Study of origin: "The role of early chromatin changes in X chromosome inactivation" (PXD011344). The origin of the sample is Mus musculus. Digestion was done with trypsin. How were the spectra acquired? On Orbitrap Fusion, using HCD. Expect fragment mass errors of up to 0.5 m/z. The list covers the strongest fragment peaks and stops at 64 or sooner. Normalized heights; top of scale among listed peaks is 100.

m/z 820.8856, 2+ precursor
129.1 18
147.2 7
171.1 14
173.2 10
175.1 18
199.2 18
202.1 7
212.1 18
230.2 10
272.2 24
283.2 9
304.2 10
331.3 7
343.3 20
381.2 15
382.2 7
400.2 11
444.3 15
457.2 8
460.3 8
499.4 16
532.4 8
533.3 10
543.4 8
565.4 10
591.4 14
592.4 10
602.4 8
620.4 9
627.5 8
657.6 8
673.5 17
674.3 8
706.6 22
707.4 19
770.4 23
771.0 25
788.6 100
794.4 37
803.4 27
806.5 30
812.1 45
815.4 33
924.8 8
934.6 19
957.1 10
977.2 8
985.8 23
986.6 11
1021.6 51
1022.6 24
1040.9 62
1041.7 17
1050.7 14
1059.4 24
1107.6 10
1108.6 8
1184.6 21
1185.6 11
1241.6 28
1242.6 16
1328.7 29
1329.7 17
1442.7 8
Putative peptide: TPNSGYSQSQFTAPR
Confidence: 99%
Calculated monoisotopic mass: 1639.7590 Da
Error: -1.5 ppm
Intensity explained: 43%
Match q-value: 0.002
Source protein: Caprin-1 (Caprin1, Q60865)
Protein's organism: Mus musculus
Precursor neutral mass: 1639.757 Da
Order not shown by the fragments: S9-Q10
What each peak is: 171.1 = a2 | 175.1 = y1 | 199.2 = b2 | 272.2 = y2 | 343.3 = y3 | 400.2 = b4 | 444.3 = y4 | 457.2 = b5 | 591.4 = y5 | 602.4 = b6-H2O | 620.4 = b6 | 707.4 = b7 | 770.4 = y14++ | 806.5 = y7 | 812.1 = parent-H2O++ | 934.6 = y8 | 1021.6 = y9 | 1022.6 = y9 13C | 1184.6 = y10 | 1185.6 = y10 13C | 1241.6 = y11 | 1242.6 = y11 13C | 1328.7 = y12 | 1329.7 = y12 13C | 1442.7 = y13